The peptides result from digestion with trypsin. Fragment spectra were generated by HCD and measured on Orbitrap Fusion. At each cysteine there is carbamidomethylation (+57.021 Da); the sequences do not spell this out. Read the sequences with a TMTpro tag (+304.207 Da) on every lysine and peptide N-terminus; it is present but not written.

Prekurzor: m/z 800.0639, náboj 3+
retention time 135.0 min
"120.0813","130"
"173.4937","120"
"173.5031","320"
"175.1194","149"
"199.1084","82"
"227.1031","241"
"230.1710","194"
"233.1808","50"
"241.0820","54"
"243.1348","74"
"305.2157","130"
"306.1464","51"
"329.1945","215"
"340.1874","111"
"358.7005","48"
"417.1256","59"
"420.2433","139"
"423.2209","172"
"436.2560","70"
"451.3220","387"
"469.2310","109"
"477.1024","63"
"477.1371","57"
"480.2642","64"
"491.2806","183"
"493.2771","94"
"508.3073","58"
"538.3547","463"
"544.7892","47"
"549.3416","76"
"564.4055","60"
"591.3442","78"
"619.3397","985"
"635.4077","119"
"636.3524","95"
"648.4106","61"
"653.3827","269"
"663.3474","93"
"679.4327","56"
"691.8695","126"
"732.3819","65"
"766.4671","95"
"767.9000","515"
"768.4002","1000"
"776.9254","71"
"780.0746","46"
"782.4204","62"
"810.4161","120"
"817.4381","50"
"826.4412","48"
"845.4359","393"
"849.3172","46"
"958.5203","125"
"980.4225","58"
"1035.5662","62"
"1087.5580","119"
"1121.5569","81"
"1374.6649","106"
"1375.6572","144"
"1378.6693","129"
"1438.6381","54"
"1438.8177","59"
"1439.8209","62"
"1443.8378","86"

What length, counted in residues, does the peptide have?
Number of residues: 16.

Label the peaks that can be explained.
y1 = 451.3220; y2 = 538.3547; y3 = 653.3827; y4 = 766.4671; b1 = 420.2433; b2 = 491.2806; b3 = 619.3397; b5 = 845.4359; b6 = 958.5203; b7 = 1087.5580; y3-NH3 = 636.3524; a3 = 591.3442; a5 = 817.4381; internal PQ[+0.9840]L = 340.1874; internal ADDD = 417.1256; internal PQ[+0.9840]LE = 469.2310; cleaved tag = 305.2157

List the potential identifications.
1. DAQPQ[+0.9840]LEEADDDLDSK [0.99]